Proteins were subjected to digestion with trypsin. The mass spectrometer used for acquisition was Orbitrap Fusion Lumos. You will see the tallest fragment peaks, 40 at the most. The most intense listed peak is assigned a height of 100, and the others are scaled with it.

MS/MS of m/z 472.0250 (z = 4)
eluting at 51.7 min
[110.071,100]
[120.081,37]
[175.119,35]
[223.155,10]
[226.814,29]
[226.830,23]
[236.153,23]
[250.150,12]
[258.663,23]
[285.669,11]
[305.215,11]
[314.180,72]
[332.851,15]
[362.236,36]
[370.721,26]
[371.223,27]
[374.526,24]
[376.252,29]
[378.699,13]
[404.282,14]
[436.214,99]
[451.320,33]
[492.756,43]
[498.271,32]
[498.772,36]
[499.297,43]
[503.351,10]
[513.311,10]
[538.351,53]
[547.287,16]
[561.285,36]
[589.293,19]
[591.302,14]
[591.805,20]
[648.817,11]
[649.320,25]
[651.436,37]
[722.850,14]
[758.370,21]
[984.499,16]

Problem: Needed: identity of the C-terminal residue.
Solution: Lysine (K)

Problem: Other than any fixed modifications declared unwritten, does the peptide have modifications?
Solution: Yes. What should be reported: a TMTpro tag on the N-terminus, deamidation on N6 and a TMTpro tag on K12.

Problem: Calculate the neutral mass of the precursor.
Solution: 1884.071 Da; that is (m/z − 1.00728) times 4.

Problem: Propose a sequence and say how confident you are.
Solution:
1) [TMTpro]-AHGGEN[Deamidated]IHIISK[TMTpro], probability 98%

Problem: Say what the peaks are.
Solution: 110.071 -> immonium H | 285.669 -> b3^2 | 305.215 -> intact tag | 314.180 -> b4^2 | 374.526 -> b8^3 | 376.252 -> b1 | 378.699 -> b5^2 | 436.214 -> b6^2 | 451.320 -> y1 | 492.756 -> b7^2 | 513.311 -> b2 | 538.351 -> y2 | 561.285 -> b8^2 | 651.436 -> y3 | 984.499 -> b7

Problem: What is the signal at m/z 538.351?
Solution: The ion observed at m/z 538.351 is y2. It represents the last 2 residues (SK), charge 1+.

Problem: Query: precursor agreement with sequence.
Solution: theoretical_mz=472.0251; error=-0.3 ppm.